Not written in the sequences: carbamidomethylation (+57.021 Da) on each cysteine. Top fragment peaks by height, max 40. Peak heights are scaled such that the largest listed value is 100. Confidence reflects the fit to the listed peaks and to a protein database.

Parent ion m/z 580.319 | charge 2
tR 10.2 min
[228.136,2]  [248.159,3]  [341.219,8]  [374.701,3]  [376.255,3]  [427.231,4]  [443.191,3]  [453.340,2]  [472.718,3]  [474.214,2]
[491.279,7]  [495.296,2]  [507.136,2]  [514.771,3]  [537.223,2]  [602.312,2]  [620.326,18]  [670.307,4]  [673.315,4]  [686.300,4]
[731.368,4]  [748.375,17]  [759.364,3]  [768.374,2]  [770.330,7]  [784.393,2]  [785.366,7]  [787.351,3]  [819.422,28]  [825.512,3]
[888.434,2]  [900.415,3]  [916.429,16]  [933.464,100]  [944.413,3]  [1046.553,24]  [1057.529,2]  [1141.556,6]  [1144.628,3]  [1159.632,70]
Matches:
- LINAQEDKTK: medium, 80%
- LLNAQEDKTK: very low, 15%
The I/L forms fit the peaks equally well.
Precursor neutral mass: 1158.623 Da
Ions assigned (best match): y2 +TK 248.159 | y3 +K 376.255 | y4 +D 491.279 | y5 +E 620.326 | y6 +Q 748.375 | y6 2+ 374.701 | y7 +A 819.422 | y8 +N 933.464 | y9 +I 1046.553 | b3 +LIN 341.219 | b7 784.393 | y5-H2O 602.312 | y6-NH3 731.368 | y8-NH3 916.429 | y9-H2O 2+ 514.771 | prec 1159.632 | IN internal 228.136 | INAQ internal 427.231 | NAQE internal 443.191

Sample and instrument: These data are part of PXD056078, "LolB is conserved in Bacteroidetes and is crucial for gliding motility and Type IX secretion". Species sampled: Flavobacterium johnsoniae. The protease used was trypsin. Source instrument: timsTOF Pro.